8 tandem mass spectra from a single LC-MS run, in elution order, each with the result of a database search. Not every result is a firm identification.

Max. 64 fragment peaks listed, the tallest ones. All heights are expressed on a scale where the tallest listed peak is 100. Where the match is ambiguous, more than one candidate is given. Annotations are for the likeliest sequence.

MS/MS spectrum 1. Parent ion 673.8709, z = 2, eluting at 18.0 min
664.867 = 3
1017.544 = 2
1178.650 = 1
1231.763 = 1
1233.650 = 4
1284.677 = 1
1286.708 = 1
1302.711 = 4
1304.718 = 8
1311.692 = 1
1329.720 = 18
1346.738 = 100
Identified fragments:
mz,ion
1178.650,y10
1017.544,b9
664.867,parent-18^2
1346.738,parent
Peptide: APRGHRGERPTL
P(correct): 60%
Observed mass: 1345.727 Da

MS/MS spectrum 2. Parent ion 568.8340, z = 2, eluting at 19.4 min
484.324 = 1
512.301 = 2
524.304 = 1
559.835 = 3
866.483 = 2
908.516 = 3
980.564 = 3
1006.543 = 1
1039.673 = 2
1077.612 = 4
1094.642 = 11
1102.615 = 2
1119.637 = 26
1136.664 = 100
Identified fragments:
mz,ion
484.324,y4
980.564,y8
524.304,b4
908.516,b7
866.483,y7-17
559.835,parent-18^2
1136.664,parent
Peptide: RPNREVRPL
P(correct): 90%
Matched intensity: 71%; Observed mass: 1135.653 Da

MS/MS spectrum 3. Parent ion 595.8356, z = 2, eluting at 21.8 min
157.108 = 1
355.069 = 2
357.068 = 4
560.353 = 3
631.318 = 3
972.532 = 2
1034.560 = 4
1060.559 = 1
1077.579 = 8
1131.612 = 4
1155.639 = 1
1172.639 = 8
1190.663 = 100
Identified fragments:
mz,ion
560.353,y5
1034.560,y9
631.318,b5
972.532,b8
1190.663,parent
Peptide: RPVYDGKRSL
P(correct): 90%
Matched intensity: 79%; Observed mass: 1189.657 Da

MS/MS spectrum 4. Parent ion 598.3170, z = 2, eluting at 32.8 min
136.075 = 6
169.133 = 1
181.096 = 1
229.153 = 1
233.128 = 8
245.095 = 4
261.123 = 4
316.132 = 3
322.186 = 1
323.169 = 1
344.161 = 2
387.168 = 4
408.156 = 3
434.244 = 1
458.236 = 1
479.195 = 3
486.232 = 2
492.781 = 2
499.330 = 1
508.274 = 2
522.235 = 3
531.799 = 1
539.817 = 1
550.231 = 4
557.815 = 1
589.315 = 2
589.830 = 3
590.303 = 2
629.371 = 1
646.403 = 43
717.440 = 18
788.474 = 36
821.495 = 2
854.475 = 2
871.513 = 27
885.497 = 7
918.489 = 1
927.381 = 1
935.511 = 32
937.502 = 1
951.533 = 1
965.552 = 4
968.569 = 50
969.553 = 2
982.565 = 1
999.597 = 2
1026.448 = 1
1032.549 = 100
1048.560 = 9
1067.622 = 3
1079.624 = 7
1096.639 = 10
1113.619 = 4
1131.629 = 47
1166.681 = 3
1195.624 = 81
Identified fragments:
mz,ion
322.186,y2
646.403,y5
717.440,y6
788.474,y7
935.511,y8
1032.549,y9
261.123,b2
408.156,b3
479.195,b4
550.231,b5
629.371,y5-17
871.513,y8-64
918.489,y8-17
968.569,y9-64
508.274,y9-17^2
344.161,b3-64
486.232,b5-64
233.128,a2
522.235,a5
589.315,parent-18^2
1195.624,parent
245.095,int PM[+15.9949]
316.132,int PM[+15.9949]A
387.168,int PM[+15.9949]AA
136.075,Imm-Y
Peptide: YPM[+15.9949]AAPKVRF
P(correct): 99%
Matched intensity: 78%; Observed mass: 1194.619 Da

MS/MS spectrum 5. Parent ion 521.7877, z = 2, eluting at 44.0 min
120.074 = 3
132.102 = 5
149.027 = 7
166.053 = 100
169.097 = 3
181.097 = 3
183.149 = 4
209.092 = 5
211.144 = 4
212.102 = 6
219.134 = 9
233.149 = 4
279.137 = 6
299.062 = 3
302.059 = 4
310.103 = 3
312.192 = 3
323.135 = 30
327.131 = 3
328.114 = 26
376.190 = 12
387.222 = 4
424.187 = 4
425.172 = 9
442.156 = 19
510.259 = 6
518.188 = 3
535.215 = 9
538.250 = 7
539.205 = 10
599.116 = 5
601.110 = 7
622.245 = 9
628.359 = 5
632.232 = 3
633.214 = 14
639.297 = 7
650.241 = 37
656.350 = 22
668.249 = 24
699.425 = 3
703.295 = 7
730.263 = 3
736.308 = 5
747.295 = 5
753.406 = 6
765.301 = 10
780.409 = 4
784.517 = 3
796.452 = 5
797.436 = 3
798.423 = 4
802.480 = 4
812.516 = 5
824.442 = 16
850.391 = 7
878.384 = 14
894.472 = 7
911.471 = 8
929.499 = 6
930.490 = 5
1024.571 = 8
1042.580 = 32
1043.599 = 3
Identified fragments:
mz,ion
132.102,y1
219.134,y2
387.222,y4
656.350,b6
753.406,b7
824.442,b8
911.471,b9
628.359,a6
Peptide: SPARPFPASL
P(correct): 70%
Observed mass: 1041.561 Da

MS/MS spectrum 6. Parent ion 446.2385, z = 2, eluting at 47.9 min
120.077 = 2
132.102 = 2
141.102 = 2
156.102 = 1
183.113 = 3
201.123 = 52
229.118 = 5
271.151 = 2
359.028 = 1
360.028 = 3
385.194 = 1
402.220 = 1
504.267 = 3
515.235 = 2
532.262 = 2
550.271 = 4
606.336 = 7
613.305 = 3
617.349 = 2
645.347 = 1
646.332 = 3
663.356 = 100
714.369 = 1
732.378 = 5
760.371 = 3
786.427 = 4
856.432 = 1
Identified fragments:
mz,ion
132.102,y1
606.336,y5
663.356,y6
229.118,b2
613.305,b6
760.371,b7
646.332,y6-17
201.123,a2
732.378,a7
271.151,int RN
385.194,int GGRN
Peptide: DLGGRNFL
P(correct): 90%
Matched intensity: 84%; Observed mass: 890.462 Da

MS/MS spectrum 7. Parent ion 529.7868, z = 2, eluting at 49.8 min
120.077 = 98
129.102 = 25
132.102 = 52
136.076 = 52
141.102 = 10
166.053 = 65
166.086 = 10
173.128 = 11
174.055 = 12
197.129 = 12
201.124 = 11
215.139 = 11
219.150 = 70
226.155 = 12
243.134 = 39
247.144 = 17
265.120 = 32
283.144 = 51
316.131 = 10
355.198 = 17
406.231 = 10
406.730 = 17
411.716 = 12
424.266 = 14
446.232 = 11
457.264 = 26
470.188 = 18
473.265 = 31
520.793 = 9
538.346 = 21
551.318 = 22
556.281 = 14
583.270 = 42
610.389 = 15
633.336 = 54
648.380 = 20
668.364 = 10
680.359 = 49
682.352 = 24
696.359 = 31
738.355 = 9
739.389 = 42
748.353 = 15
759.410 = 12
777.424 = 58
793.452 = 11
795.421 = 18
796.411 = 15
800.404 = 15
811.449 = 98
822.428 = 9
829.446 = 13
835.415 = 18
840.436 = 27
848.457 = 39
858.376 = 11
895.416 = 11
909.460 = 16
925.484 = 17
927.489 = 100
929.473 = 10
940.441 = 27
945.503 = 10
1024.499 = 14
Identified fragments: -
Peptide: unidentified
Observed mass: 1057.559 Da

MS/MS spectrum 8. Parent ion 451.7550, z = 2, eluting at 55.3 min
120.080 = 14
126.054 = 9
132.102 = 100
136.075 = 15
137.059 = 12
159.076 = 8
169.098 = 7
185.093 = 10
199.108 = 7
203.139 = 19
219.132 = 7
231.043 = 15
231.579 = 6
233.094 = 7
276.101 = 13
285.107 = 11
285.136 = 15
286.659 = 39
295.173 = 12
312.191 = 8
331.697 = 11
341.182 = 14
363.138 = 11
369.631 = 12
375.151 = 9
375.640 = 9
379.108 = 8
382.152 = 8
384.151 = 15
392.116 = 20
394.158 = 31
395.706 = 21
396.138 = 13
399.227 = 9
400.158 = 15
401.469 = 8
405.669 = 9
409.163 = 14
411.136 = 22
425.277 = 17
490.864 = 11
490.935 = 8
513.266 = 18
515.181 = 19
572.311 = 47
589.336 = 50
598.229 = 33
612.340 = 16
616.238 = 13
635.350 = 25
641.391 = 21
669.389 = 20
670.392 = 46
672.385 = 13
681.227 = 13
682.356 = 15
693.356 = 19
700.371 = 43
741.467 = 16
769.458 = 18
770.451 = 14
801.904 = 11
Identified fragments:
mz,ion
132.102,y1
203.139,y2
199.108,b2
312.191,b3
425.277,b4
572.311,b5
700.371,b6
682.356,b6-18
Peptide: TPLLM[+15.9949]QAL
P(correct): 95%
Matched intensity: 23%; Observed mass: 901.495 Da

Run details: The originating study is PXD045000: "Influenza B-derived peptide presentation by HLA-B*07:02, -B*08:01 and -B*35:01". Sample origin: Homo sapiens. Sample conditions: strain: C1R.B*07:02; material: B-lymphoblastoid cells; genotype: transfected with HLA-B*07:02; treatment: uninfected; extract: HLA class I peptides immunopurified with W6/32 antibody; fraction: pool 9. Peptides analyzed as is, no protease digest. Mass spectrometer used: Q Exactive.